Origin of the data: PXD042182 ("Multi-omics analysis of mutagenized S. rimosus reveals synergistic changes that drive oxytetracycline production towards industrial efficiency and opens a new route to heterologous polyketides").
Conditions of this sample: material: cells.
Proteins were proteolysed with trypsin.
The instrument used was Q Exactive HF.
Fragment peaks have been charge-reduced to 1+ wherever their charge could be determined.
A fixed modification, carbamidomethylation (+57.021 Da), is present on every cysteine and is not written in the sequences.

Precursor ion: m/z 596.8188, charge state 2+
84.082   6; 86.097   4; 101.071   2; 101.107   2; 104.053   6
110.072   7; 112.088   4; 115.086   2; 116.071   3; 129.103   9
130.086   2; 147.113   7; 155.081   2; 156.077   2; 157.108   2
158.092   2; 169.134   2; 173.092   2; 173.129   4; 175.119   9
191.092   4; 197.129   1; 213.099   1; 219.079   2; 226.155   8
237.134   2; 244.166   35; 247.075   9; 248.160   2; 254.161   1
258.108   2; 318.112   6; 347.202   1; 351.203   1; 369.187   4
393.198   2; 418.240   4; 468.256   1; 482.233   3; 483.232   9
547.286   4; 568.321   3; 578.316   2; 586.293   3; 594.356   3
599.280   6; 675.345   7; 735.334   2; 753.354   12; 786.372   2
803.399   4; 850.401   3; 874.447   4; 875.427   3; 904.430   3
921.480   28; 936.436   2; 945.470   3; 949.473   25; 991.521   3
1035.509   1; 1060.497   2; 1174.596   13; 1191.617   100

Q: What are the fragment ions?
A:
147.11: y1
244.17: y2
594.36: y6
254.16: b2
369.19: b3
599.28: b5
753.35: b7
850.40: b8
949.47: b9
129.10: y1-H2O
130.09: y1-NH3
226.16: y2-H2O
921.48: y9-H2O
237.13: b2-NH3
735.33: b7-H2O
351.20: int PGPV
84.08: immonium K-NH3
101.11: immonium K
112.09: immonium R-NH3

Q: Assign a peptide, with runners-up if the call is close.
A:
1. RPDTEPGPVPK [0.99]